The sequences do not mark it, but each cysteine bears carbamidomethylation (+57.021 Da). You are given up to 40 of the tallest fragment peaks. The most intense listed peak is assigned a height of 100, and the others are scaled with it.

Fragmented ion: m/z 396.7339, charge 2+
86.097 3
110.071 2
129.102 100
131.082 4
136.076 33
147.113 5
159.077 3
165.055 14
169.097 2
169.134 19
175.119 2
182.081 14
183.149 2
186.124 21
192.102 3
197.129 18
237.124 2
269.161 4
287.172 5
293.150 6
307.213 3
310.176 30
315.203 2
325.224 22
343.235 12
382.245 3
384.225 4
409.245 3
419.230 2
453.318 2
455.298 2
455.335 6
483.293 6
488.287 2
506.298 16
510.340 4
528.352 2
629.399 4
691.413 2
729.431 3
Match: TGKPVKY (confident)
Modifications: none
Theoretical neutral mass: 791.4541 Da
Matched intensity: 41%
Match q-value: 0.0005
Species: Caenorhabditis elegans
Neutral mass: 791.453 Da
Stretches of unproven order: none
Assigned peaks: a2 (131.082) | imm Y (136.076) | b2 (159.077) | y1 (182.081) | b3-H2O (269.161) | b3 (287.172) | y2-NH3 (293.150) | y2 (310.176) | int. KPV (325.224) | int. GKPV (382.245) | b4 (384.225) | y3 (409.245) | int. KPVK (453.318) | a5 (455.298) | b5 (483.293) | y4-H2O (488.287) | y4 (506.298) | y6 (691.413)

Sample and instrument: The material is from Caenorhabditis elegans. Experimental condition: strain: syp-4::ha(ie29); gfp::cosa-1(meIs8); genotype: HA-tagged SYP-4, GFP-tagged COSA-1; material: meiotic nuclei from germline; time: young adult (48 hours after L1); medium: peptone-enriched nematode growth medium with E. coli OP50; treatment: bait: anti-HA antibody (SYP-4::HA); extract: anti-HA immunoprecipitation, in-gel digestion. Digestion enzyme: chymotrypsin.